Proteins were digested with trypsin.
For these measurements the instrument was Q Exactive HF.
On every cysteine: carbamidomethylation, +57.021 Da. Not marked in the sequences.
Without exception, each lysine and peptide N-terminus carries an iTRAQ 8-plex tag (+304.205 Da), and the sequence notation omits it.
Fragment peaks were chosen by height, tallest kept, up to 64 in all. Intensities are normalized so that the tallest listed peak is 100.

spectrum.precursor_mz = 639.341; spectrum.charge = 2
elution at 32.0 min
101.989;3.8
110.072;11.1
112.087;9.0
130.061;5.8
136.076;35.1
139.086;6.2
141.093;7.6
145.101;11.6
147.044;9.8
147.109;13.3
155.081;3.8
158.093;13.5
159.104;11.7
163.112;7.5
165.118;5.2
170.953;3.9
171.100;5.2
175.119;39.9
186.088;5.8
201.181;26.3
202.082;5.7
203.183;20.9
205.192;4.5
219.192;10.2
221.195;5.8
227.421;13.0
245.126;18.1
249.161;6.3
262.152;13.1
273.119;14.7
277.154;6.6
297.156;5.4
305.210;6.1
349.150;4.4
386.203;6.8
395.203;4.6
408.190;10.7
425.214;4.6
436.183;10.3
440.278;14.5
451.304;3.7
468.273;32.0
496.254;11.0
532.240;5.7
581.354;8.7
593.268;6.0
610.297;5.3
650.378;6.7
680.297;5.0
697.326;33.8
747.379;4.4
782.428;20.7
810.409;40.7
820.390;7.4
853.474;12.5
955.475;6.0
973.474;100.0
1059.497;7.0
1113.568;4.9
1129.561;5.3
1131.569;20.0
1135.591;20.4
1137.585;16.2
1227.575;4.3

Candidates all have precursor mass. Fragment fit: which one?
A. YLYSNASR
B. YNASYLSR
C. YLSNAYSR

C; YLSNAYSR. Matched b and y ions per candidate: 6 for A, 4 for B and 11 for C.

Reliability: confident
Fragment matches: 175.119 [y1] | 262.152 [y2] | 425.214 [y3] | 496.254 [y4] | 610.297 [y5] | 697.326 [y6] | 810.409 [y7] | 468.273 [b1] | 581.354 [b2] | 782.428 [b4] | 853.474 [b5] | 158.093 [y1-NH3] | 245.126 [y2-NH3] | 408.190 [y3-NH3] | 593.268 [y5-NH3] | 680.297 [y6-NH3] | 650.378 [b3-H2O] | 440.278 [a1] | 186.088 [internal NA] | 202.082 [internal SN] | 273.119 [internal SNA] | 349.150 [internal NAY] | 386.203 [internal LSNA] | 436.183 [internal SNAY] | 112.087 [immonium R-NH3] | 136.076 [immonium Y] | 305.210 [intact tag]